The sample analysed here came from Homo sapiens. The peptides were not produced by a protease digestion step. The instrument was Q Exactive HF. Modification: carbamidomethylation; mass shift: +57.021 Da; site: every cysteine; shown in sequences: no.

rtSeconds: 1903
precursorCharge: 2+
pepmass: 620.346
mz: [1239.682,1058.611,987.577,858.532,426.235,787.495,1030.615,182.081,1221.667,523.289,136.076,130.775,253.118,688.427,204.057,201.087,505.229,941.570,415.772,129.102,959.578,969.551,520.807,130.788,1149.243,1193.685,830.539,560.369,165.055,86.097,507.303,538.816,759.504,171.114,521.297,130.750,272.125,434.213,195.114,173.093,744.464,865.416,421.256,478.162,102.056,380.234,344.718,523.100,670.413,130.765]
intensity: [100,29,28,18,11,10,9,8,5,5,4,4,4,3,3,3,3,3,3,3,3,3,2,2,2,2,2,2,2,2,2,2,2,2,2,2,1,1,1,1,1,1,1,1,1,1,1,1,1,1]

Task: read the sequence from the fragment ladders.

Neutral precursor mass: 1238.677 Da, from m/z 620.346 at charge 2+.

b ions: N-terminus first, starting mass one proton (1.007):
b? 560.369: +559.362 = a stretch that the mass alone does not identify
b? 688.427: +128.058 = Q
b? 787.495: +99.068 = V
b? 858.532: +71.037 = A
b? 987.577: +129.045 = E
b? 1058.611: +71.034 = A
End of the b ladder to MH+ - H2O: 163.06 = Y

That gives <gap 559.362>QVAEAY; these steps do not settle the rest.

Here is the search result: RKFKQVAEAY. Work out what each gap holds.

RKFK accounts for the 559.362 gap (calc. 559.359).
Total: 1238.677 Da calculated, 1238.677 Da from the precursor.

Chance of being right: 99%
Identified fragments: E immonium (102.056) | Y immonium (136.076) | y1 (182.081) | y2 (253.118) | internal AEA (272.125) | b5(2+) (344.718) | b7-NH3(2+) (421.256) | b9-H2O(2+) (520.807) | b9-NH3(2+) (521.297) | b4 (560.369) | b5-H2O (670.413) | b5 (688.427) | a6 (759.504) | b6 (787.495) | a7 (830.539) | b7 (858.532) | a8 (959.578) | b8 (987.577) | a9 (1030.615) | b9 (1058.611) | p (1239.682)